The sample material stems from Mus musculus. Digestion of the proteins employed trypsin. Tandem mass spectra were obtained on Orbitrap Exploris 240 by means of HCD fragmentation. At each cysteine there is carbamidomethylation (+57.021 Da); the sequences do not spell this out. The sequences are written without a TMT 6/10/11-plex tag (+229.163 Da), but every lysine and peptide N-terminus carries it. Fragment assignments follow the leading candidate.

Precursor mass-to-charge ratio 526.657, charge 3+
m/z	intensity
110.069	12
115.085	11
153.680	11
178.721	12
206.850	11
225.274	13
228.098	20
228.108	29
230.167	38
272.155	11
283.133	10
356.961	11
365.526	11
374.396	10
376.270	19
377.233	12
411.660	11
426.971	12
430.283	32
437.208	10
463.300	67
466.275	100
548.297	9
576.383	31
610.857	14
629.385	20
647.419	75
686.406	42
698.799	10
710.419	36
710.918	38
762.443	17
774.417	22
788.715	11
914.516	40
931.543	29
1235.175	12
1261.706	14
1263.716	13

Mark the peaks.
376.27 y1+ +K
463.30 y2+ +S
576.38 y3+ +L
647.42 y4+ +A
762.44 y5+ +D
377.23 b1+ +F
931.54 b6+
466.28 b6++
629.39 b3-NH3+
686.41 b4-NH3+
914.52 b6-NH3+
272.16 internal-ALS
230.17 whole tag

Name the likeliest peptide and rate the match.
FIRGLDALSK - 0.99

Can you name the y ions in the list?
y1, y2, y3, y4 and y5.